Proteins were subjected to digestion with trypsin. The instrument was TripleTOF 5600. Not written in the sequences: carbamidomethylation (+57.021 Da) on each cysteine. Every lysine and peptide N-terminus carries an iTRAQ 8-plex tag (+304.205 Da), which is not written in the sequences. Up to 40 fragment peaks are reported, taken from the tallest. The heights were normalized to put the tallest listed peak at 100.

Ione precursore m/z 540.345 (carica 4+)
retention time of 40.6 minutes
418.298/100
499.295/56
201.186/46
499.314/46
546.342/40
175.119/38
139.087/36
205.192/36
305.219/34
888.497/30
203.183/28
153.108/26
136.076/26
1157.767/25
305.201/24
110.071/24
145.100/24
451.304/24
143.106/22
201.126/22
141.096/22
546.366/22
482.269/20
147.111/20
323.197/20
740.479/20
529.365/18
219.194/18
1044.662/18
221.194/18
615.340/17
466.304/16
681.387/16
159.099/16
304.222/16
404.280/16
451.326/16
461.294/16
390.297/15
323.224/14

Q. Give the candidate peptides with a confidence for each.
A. LQLNDLLIKPVQR (fairly confident)

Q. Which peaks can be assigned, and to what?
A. [(175.12, "y1+"), (499.30, "y4+"), (466.30, "y5++"), (1157.77, "y7+"), (418.30, "b1+"), (546.37, "b2+"), (888.50, "b5+"), (482.27, "y4-NH3+"), (390.30, "a1+")]

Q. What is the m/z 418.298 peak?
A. The peak at m/z 418.298 comes from b1+, that is, the first residue (L), charge 1+.